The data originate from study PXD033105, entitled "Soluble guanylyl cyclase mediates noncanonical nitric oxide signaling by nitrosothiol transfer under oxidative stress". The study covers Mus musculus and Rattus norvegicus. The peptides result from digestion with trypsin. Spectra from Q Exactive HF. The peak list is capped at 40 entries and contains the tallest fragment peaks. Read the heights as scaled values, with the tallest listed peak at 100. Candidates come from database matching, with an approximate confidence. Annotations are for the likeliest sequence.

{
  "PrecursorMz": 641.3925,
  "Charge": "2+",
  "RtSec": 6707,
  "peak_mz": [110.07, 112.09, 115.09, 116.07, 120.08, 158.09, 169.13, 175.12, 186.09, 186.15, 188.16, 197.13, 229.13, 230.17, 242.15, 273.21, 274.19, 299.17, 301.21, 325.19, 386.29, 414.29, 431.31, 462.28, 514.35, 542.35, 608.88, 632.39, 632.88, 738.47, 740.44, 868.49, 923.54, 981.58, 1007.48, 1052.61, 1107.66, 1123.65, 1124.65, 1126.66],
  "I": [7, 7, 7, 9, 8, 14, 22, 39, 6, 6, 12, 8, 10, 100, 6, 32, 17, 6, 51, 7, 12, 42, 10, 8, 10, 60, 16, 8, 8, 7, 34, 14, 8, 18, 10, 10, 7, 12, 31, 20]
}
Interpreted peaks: 175.12 y1 +R, 740.44 y7, 868.49 y8 +Q, 981.58 y9 +L, 301.21 b1 +[TMT6plex]-A, 414.29 b2 +L, 542.35 b3 +Q, 738.47 b5 +PV, 923.54 b7 +QG, 1107.66 b9 +LA, 158.09 y1-NH3, 229.13 y2-NH3, 273.21 a1, 386.29 a2, 514.35 a3, 632.39 prec-H2O++, 632.88 prec-NH3++, 169.13 int. PV-CO, 186.09 int. QG, 197.13 int. PV, 242.15 int. LQ, 299.17 int. QGL, 325.19 int. QPV, 112.09 imm. R-NH3, 230.17 tag ion
Likeliest peptide: [TMT6plex]-ALQPVQGLAR
Probability: 0.99
Elemental formula: C54[13C]4H101N16[15N]O15
Calculated monoisotopic mass: 1280.7768 Da
Precursor mass error: -4.9 ppm
Precursor neutral mass: 1280.770 Da